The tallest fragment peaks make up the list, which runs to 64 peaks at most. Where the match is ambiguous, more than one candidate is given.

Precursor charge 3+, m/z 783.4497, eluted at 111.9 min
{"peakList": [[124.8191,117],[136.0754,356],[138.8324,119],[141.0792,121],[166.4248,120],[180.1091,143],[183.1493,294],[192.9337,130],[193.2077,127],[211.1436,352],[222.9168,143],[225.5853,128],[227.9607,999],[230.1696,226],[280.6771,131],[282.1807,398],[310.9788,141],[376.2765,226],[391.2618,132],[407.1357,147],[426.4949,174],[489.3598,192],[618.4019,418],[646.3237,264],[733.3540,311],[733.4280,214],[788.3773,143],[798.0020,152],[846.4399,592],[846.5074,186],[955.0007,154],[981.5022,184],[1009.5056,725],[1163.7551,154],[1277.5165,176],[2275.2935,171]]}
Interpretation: [TMT6plex]-SVDDSLYPIAVLIDELK[TMT6plex] (very high)
PTMs: a TMT 6/10/11-plex tag on the N-terminus and a TMT 6/10/11-plex tag on K17
Calculated monoisotopic mass: 2347.3292 Da
Error: -0.8 ppm
Backbone bonds with an ion: 9 of 16
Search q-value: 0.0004
Protein: Serine/threonine-protein phosphatase PP2A 65 kDa regulatory subunit (Pp2A-29B, P36179)
Protein's organism: Drosophila melanogaster
Peaks accounted for: 136.08 (immonium Y), 230.17 (intact tag), 282.18 (PIA internal), 376.28 (y1), 489.36 (y2), 618.40 (y3), 646.32 (b4), 733.35 (b5), 733.43 (y4), 846.44 (b6), 846.51 (y5), 981.50 (a7), 1009.51 (b7)

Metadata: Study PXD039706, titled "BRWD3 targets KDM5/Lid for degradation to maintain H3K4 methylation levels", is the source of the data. Biological source: Drosophila melanogaster. Recorded for this sample: material: embryos; time: 18-24 h after egg laying; extract: anti-HA immunoprecipitation; mixed conditions: BRWD3-HA IP and Oregon-R control IP, 3 replicates each. The sample was digested using trypsin. Note that the data were acquired on Orbitrap Fusion with HCD fragmentation.